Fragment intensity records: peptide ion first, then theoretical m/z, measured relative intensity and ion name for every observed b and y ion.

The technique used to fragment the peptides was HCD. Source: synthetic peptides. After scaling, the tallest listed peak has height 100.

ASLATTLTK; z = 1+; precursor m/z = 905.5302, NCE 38
{147.113, 36} y1+;
{159.076, 14} b2+;
{248.160, 88} y2+;
{272.160, 100} b3+;
{343.198, 59} b4+;
{361.245, 40} y3+;
{462.292, 32} y4+;
{563.340, 28} y5+;
{634.377, 12} y6+

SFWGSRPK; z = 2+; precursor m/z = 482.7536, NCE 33
{147.113, 7} y1+;
{235.108, 14} b2+;
{244.166, 6} y2+;
{365.703, 20} y6++;
{400.267, 2} y3+;
{409.701, 1} b7++;
{421.187, 1} b3+;
{439.238, 5} y7++;
{478.208, 2} b4+;
{487.299, 7} y4+;
{544.320, 89} y5+;
{721.342, 2} b6+;
{730.399, 100} y6+;
{877.468, 1} y7+

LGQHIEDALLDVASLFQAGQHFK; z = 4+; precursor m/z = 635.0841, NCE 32
{147.113, 7} y1+;
{171.113, 7} b2+;
{187.104, 18} y4+++;
{294.181, 9} y2+;
{397.196, 8} b7++;
{431.240, 13} y3+;
{432.714, 13} b8++;
{436.230, 7} b4+;
{481.746, 10} y8++;
{489.256, 9} b9++;
{538.288, 7} y9++;
{549.314, 9} b5+;
{581.804, 21} y10++;
{603.312, 18} b11++;
{616.320, 26} y5+;
{617.322, 48} y11++;
{666.857, 30} y12++;
{678.357, 6} b6+;
{687.357, 38} y6+;
{688.364, 11} b13++;
{724.370, 43} y13++;
{780.912, 30} y14++;
{793.384, 13} b7+;
{815.416, 21} y7+;
{864.421, 100} b8+;
{962.484, 51} y8+;
{977.505, 66} b9+;
{1075.568, 15} y9+;
{1162.600, 19} y10+;
{1205.616, 10} b11+;
{1233.637, 17} y11+

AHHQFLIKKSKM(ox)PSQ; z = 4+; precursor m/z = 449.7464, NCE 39
{147.076, 38} y1+;
{173.585, 7} b3++;
{209.103, 100} b2+;
{234.108, 13} y2+;
{237.614, 10} b4++;
{311.148, 12} b5++;
{331.161, 15} y3+;
{346.162, 53} b3+;
{347.165, 8} y6++;
{367.690, 7} b6++;
{411.213, 1} y7++;
{440.263, 1} b11+++;
{474.221, 28} b4+;
{552.327, 2} b9++;
{588.344, 5} y10++;
{595.843, 2} b10++;
{606.292, 2} y5+;
{621.289, 24} b5+;
{659.891, 2} b11++;
{693.324, 3} y6+;
{734.373, 13} b6+;
{821.419, 4} y7+;
{847.457, 4} b7+

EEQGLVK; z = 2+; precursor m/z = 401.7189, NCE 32
{147.113, 100} y1+;
{246.181, 73} y2+;
{259.092, 3} b2+;
{359.265, 9} y3+;
{387.151, 1} b3+;
{416.287, 71} y4+;
{444.173, 1} b4+;
{544.345, 22} y5+;
{673.388, 6} y6+

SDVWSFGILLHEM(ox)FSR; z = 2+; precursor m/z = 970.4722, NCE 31
{175.119, 40} y1+;
{203.066, 8} b2+;
{262.151, 11} y2+;
{302.135, 74} b3+;
{409.219, 8} y3+;
{488.214, 42} b4+;
{556.255, 19} y4+;
{575.246, 53} b5+;
{609.819, 11} y10++;
{683.353, 25} y11++;
{685.297, 45} y5+;
{722.314, 8} b6+;
{726.869, 37} y12++;
{779.336, 28} b7+;
{819.909, 34} y13++;
{822.356, 89} y6+;
{869.443, 34} y14++;
{892.420, 25} b8+;
{935.440, 66} y7+;
{1048.524, 84} y8+;
{1161.609, 31} y9+;
{1218.630, 100} y10+;
{1365.698, 31} y11+;
{1452.730, 48} y12+

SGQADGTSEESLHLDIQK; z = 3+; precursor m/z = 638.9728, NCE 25
{145.061, 12} b2+;
{147.113, 7} y1+;
{273.119, 35} b3+;
{275.171, 2} y2+;
{344.156, 16} b4+;
{377.216, 2} y6++;
{388.255, 5} y3+;
{459.183, 7} b5+;
{477.274, 3} y8++;
{503.282, 3} y4+;
{516.205, 1} b6+;
{541.796, 2} y9++;
{606.317, 2} y10++;
{616.366, 4} y5+;
{649.833, 22} y11++;
{700.357, 11} y12++;
{728.868, 45} y13++;
{753.425, 6} y6+;
{764.332, 3} b15++;
{786.381, 68} y14++;
{820.874, 1} b16++;
{821.900, 100} y15++;
{866.509, 2} y7+;
{884.903, 1} b17++;
{885.929, 3} y16++;
{914.440, 2} y17++;
{953.541, 3} y8+;
{1082.584, 2} y9+;
{1211.627, 1} y10+;
{1298.659, 1} y11+

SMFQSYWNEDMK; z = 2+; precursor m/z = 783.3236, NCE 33
{147.113, 14} y1+;
{219.080, 60} b2+;
{278.153, 36} y2+;
{366.148, 14} b3+;
{393.180, 22} y3+;
{494.207, 3} b4+;
{522.223, 21} y4+;
{581.239, 3} b5+;
{636.266, 49} y5+;
{822.345, 60} y6+;
{985.408, 41} y7+;
{1072.440, 100} y8+;
{1200.499, 19} y9+;
{1347.567, 20} y10+

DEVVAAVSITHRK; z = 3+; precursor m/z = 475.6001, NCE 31
{147.113, 30} y1+;
{245.077, 88} b2+;
{303.214, 2} y2+;
{344.145, 17} b3+;
{371.222, 11} y6++;
{420.756, 12} y7++;
{440.273, 10} y3+;
{456.275, 27} y8++;
{491.793, 83} y9++;
{541.320, 100} y4+;
{541.327, 100} y10++;
{585.288, 5} b6+;
{590.862, 58} y11++;
{654.405, 8} y5+;
{655.383, 7} y12++;
{741.437, 42} y6+;
{840.505, 12} y7+;
{911.542, 9} y8+;
{982.579, 10} y9+

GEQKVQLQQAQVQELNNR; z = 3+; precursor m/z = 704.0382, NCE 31
{175.119, 8} y1+;
{187.071, 16} b2+;
{289.162, 19} y2+;
{315.130, 12} b3+;
{335.680, 2} b6++;
{387.199, 3} y6++;
{392.222, 4} b7++;
{403.205, 24} y3+;
{436.733, 3} y7++;
{443.225, 7} b4+;
{456.251, 12} b8++;
{500.762, 2} y8++;
{516.289, 34} y4+;
{520.280, 15} b9++;
{542.293, 26} b5+;
{555.799, 15} b10++;
{600.310, 1} y10++;
{619.828, 5} b11++;
{645.331, 50} y5+;
{669.362, 6} b12++;
{670.352, 30} b6+;
{773.390, 100} y6+;
{783.436, 25} b7+;
{854.455, 3} b15++;
{872.458, 72} y7+;
{898.492, 3} y15++;
{911.495, 19} b8+;
{1000.517, 43} y8+;
{1039.553, 5} b9+;
{1071.554, 30} y9+;
{1110.590, 9} b10+;
{1199.613, 12} y10+;
{1238.649, 4} b11+;
{1337.717, 2} b12+

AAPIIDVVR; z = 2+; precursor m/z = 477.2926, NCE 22
{143.081, 2} b2+;
{175.119, 1} y1+;
{240.134, 1} b3+;
{274.187, 1} y2+;
{353.218, 1} b4+;
{357.729, 1} y6++;
{373.256, 1} y3+;
{406.255, 100} y7++;
{441.774, 1} y8++;
{466.302, 1} b5+;
{488.283, 2} y4+;
{581.329, 1} b6+;
{601.367, 7} y5+;
{680.398, 1} b7+;
{714.451, 2} y6+;
{779.466, 1} b8+;
{811.504, 6} y7+

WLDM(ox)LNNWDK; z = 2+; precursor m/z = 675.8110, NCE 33
{147.113, 28} y1+;
{262.140, 33} y2+;
{300.171, 26} b2+;
{415.198, 13} b3+;
{448.219, 26} y3+;
{468.716, 1} y7++;
{526.229, 2} y8++;
{562.262, 30} y4+;
{582.771, 2} y9++;
{675.317, 7} b5+;
{676.305, 56} y5+;
{789.389, 34} y6+;
{903.403, 3} b7+;
{936.424, 23} y7+;
{1051.451, 100} y8+;
{1164.535, 34} y9+

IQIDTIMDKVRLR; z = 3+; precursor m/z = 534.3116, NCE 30
{175.119, 2} y1+;
{242.150, 24} b2+;
{288.203, 1} y2+;
{336.237, 6} y5++;
{355.234, 1} b3+;
{393.751, 1} y6++;
{459.271, 2} y7++;
{470.261, 1} b4+;
{515.813, 2} y8++;
{543.373, 1} y4+;
{566.337, 16} y9++;
{571.309, 1} b5+;
{623.850, 31} y10++;
{657.366, 1} b11++;
{680.392, 100} y11++;
{744.422, 22} y12++;
{786.494, 1} y6+;
{917.535, 1} y7+